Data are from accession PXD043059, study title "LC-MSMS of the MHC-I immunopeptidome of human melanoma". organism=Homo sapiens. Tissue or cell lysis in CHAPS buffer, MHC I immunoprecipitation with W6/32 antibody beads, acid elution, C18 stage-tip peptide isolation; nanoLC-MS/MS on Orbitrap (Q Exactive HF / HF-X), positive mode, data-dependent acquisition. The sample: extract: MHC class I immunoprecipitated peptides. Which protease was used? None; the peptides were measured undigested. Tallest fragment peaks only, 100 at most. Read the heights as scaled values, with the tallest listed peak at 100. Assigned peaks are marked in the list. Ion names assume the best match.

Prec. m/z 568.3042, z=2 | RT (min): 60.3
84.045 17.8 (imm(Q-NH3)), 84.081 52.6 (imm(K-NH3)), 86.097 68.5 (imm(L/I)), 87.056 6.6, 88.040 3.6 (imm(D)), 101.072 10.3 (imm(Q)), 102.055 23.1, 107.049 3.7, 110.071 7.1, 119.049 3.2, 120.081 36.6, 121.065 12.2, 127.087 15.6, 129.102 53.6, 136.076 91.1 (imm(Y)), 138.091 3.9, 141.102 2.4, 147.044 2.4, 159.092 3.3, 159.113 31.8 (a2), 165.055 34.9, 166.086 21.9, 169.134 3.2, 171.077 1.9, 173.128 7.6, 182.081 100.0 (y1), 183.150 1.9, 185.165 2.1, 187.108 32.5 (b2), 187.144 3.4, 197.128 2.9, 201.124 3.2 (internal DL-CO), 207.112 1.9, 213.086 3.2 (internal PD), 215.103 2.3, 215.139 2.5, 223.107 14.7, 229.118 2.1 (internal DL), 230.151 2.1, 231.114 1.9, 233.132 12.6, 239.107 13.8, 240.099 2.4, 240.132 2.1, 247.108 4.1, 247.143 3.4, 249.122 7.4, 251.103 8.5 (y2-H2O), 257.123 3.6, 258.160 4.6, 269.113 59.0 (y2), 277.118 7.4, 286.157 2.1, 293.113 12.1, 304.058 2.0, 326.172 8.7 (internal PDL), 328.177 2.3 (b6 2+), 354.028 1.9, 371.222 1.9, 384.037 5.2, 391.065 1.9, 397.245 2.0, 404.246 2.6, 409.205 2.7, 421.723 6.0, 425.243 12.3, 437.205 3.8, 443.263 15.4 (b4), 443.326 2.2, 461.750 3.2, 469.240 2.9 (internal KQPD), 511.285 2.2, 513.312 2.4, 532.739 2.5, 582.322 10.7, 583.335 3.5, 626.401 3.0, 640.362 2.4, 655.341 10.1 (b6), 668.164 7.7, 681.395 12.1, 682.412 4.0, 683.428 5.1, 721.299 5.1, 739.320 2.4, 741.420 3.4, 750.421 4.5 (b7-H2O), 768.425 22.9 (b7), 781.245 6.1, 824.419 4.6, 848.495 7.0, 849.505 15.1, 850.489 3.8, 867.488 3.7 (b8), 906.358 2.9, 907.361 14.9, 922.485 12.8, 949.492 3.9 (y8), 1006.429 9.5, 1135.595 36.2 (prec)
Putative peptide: SVKQPDLVSY (prob. 99%)
PTMs: none; Elemental formula: C51H82N12O17; Calculated mass: 1134.5921 Da; Precursor mass error: +1.5 ppm; Explained intensity: 52%; Bonds covered: 6 of 9; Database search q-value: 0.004; From protein: BBSome complex assembly protein BBS10 (BBS10, Q8TAM1); Taxon: Homo sapiens; Precursor neutral mass: 1134.594 Da